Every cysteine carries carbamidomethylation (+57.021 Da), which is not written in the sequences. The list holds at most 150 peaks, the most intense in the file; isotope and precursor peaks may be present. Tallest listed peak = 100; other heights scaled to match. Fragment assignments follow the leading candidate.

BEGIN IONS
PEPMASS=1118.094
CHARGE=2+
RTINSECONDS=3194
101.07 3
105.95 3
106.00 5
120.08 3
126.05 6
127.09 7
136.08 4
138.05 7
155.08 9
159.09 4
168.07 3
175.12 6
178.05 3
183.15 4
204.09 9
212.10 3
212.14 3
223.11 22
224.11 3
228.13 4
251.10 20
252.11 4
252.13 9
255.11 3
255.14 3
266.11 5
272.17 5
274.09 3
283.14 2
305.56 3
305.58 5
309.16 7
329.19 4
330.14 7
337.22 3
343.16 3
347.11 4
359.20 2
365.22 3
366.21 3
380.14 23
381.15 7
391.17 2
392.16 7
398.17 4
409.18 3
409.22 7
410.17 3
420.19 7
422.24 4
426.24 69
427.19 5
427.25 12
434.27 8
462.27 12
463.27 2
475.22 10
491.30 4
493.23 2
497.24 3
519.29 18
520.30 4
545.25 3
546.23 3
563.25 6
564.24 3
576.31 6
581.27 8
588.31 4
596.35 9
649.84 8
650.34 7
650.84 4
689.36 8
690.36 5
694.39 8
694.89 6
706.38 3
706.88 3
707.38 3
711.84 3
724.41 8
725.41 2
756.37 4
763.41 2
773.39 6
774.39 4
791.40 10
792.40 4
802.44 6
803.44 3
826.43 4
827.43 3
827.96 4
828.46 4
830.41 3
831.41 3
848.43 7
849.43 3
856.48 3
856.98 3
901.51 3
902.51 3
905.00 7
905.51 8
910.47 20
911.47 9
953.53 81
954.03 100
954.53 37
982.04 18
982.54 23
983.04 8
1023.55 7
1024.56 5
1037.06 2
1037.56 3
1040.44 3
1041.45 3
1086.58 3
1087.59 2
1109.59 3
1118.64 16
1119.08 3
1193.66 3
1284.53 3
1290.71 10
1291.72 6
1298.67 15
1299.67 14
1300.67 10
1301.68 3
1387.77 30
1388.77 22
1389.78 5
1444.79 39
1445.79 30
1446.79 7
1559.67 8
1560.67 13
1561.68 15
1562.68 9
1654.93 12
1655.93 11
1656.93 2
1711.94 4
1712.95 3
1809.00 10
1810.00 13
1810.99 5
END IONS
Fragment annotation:
- 175.12: y1 +R
- 272.17: y2 +P
- 329.19: y3 +G
- 426.24: y4 +P
- 596.35: y6 +GI
- 724.41: y7 +Q
- 910.47: y9 +GE
- 1023.55: y10 +I
- 1193.66: y12 +GL
- 1290.71: y13 +P
- 1387.77: y14 +P
- 694.39: y14^2
- 1444.79: y15 +G
- 1654.93: y17 +PI
- 827.96: y17^2
- 1711.94: y18 +G
- 856.48: y18^2
- 1809.00: y19 +P
- 905.00: y19^2
- 953.53: y20^2 +P
- 982.04: y21^2 +G
- 330.14: b4
- 427.19: b5 +P
- 581.27: b7 +PG
- 791.40: b9 +PI
- 848.43: b10 +G
- 255.14: y2-NH3
- 409.22: y4-NH3
- 707.38: y7-NH3
- 1037.06: y22-H2O^2
- 255.11: b3-H2O
- 409.18: b5-H2O
- 410.17: b5-NH3
- 563.25: b7-H2O
- 564.24: b7-NH3
- 773.39: b9-H2O
- 830.41: b10-H2O
- 763.41: a9
- 1109.59: parent-NH3^2
- 127.09: internal GP-CO
- 155.08: internal GP
- 252.13: internal GPP
- 283.14: internal QGP
- 309.16: internal GPPG
- 365.22: internal PGPI
- 422.24: internal PGPIG
- 462.27: internal PPGPI
- 519.29: internal PPGPIG
- 101.07: Imm-Q
- 427.25: y4 isotope
- 463.27: internal PPGPI isotope
- 520.30: internal PPGPIG isotope
- 694.89: y14^2 isotope
- 725.41: y7 isotope
- 774.39: b9-H2O isotope
- 792.40: b9 isotope
- 828.46: y17^2 isotope
- 831.41: b10-H2O isotope
- 849.43: b10 isotope
- 856.98: y18^2 isotope
- 905.51: y19^2 isotope
- 911.47: y9 isotope
- 954.03: y20^2 isotope
- 954.53: y20^2 2nd isotope
- 982.54: y21^2 isotope
- 983.04: y21^2 2nd isotope
- 1024.56: y10 isotope
- 1037.56: y22-H2O^2 isotope
- 1291.72: y13 isotope
- 1388.77: y14 isotope
- 1389.78: y14 2nd isotope
- 1445.79: y15 isotope
- 1446.79: y15 2nd isotope
- 1655.93: y17 isotope
- 1656.93: y17 2nd isotope
- 1712.95: y18 isotope
- 1810.00: y19 isotope
Plausible peptides:
#1 GSQGPPGPIGPPGLIGEQGIPGPR: confident
PTMs: none; Chemical formula: C99H159N29O30; Explained intensity: 67%; Protein: Collagen alpha-3(VI) chain (Col6a3, E9PWQ3); Precursor neutral mass: 2234.173 Da

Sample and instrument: The sample is from Mus musculus. The sample: treatment: pulsed SILAC heavy lysine diet. For digestion, trypsin was used. The method of fragmentation was HCD.